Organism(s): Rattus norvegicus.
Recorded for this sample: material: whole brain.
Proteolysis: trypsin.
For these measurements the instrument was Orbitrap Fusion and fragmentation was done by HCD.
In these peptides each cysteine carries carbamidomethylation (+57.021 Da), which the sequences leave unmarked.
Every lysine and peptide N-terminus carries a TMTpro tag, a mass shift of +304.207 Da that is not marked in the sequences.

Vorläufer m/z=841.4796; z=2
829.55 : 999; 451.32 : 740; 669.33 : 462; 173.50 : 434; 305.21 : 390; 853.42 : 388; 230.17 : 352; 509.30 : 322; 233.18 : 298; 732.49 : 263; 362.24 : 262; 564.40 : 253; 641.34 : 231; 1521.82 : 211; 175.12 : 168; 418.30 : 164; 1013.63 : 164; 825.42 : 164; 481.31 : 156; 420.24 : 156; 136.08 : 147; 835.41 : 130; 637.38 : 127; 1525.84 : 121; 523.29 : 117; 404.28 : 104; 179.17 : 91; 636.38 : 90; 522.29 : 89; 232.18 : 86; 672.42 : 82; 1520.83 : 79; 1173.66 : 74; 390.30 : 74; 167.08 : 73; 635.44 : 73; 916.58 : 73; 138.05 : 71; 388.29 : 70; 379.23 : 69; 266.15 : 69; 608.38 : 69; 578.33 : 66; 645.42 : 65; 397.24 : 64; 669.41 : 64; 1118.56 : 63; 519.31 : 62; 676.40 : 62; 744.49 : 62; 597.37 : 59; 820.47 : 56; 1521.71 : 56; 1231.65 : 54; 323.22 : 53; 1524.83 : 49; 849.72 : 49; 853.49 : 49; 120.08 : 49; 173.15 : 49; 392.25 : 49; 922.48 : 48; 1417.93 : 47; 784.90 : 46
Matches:
1) GFCPSPPALK (prob. 0.99)
Modifications: only the fixed ones
Elemental formula: C65[13C]14H126N14[15N]4O19S
Theoretical neutral mass: 1680.9518 Da
Matched intensity: 56%
Bond coverage: 9 of 9
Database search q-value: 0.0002
Source protein: Complement component C7 (C7, A0ABK0M8W6)
Residues: 549-558
Neutral mass: 1680.945 Da
Marked peaks: 829.55 [y5]; 451.32 [y1]; 669.33 [b3]; 305.21 [cleaved tag]; 853.42 [b5]; 509.30 [b2]; 732.49 [y4]; 362.24 [b1]; 564.40 [y2]; 641.34 [a3]; 1013.63 [y7]; 825.42 [a5]; 481.31 [a2]; 835.41 [b5-18]; 1173.66 [y8]; 635.44 [y3]; 916.58 [y6]; 379.23 [int PPAL]; 266.15 [int PPA]; 578.33 [y8-18^2]; 1118.56 [b8]; 1231.65 [b9]; 120.08 [immonium F]